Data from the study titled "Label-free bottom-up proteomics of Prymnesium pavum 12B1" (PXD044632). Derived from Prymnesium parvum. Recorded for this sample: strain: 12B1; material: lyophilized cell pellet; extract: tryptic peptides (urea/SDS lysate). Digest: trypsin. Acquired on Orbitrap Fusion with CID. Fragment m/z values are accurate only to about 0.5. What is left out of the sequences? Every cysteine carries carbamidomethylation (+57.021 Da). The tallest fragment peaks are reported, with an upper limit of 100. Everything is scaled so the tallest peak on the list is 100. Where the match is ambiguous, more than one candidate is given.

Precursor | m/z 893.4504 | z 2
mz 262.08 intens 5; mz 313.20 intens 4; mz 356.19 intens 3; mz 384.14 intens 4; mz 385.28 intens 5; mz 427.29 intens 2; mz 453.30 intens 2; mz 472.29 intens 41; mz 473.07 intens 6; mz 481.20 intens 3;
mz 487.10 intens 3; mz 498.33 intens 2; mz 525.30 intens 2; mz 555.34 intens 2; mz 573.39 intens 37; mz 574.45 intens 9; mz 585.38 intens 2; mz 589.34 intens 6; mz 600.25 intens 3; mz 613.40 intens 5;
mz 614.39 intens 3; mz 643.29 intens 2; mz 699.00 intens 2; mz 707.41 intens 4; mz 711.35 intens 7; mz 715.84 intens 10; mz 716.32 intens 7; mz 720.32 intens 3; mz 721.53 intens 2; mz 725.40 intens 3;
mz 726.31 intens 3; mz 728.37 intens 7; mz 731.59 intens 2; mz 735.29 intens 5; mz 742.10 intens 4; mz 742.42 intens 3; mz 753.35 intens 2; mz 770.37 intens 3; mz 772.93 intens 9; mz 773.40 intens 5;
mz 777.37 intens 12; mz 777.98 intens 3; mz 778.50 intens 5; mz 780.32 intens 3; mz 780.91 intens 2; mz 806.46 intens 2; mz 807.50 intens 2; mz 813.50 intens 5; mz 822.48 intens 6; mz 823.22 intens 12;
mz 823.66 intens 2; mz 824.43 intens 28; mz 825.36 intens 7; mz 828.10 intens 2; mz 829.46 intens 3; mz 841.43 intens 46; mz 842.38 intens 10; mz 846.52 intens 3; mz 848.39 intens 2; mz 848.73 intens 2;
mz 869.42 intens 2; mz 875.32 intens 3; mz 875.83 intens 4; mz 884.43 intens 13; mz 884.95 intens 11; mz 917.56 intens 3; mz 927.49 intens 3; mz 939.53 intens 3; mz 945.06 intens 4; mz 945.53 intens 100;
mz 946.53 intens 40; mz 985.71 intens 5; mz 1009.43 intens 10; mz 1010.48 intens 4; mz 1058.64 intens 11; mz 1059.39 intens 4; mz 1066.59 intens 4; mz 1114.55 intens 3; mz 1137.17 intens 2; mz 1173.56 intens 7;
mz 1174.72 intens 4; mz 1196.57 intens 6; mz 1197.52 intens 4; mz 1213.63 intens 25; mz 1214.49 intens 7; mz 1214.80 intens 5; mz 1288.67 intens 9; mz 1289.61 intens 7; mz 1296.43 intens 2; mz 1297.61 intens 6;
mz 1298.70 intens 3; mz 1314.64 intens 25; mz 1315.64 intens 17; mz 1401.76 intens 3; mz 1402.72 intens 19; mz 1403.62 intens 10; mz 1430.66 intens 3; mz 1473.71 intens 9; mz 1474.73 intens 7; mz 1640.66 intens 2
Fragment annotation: 262.08 -> y2; 313.20 -> b4; 356.19 -> a5; 472.29 -> y4; 481.20 -> b6-NH3; 498.33 -> b6; 555.34 -> y5-H2O; 573.39 -> y5; 574.45 -> y5 M+1; 585.38 -> a7; 613.40 -> b7; 711.35 -> b8-NH3; 720.32 -> y6; 728.37 -> b8; 772.93 -> y15++; 777.37 -> y7; 822.48 -> y16++; 824.43 -> b9-NH3; 825.36 -> b9-NH3 M+1; 841.43 -> b9; 842.38 -> b9 M+1; 848.39 -> y8; 884.43 -> p-H2O++; 927.49 -> y9-H2O; 945.53 -> y9; 946.53 -> y9 M+1; 1009.43 -> b11; 1010.48 -> b11 M+1; 1058.64 -> y10; 1066.59 -> b12; 1173.56 -> y11; 1174.72 -> y11 M+1; 1196.57 -> b13-NH3; 1197.52 -> b13-NH3 M+1; 1213.63 -> b13; 1214.49 -> b13 M+1; 1288.67 -> y12; 1289.61 -> y12 M+1; 1297.61 -> b14-NH3; 1298.70 -> b14-NH3 M+1; 1314.64 -> b14; 1315.64 -> b14 M+1; 1402.72 -> y13; 1403.62 -> y13 M+1; 1473.71 -> y14; 1474.73 -> y14 M+1
Sequences that fit:
#1 AAVAANDDLPAGFTPLDK [0.99]
Modified residues: none; Backbone bonds with an ion: 14 of 17; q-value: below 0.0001; Protein match: Uncharacterized protein (AB1Y20_012121, A0AB34INM3); Location: 294-311; Residues the ladder does not order: P15-L16, D17-K18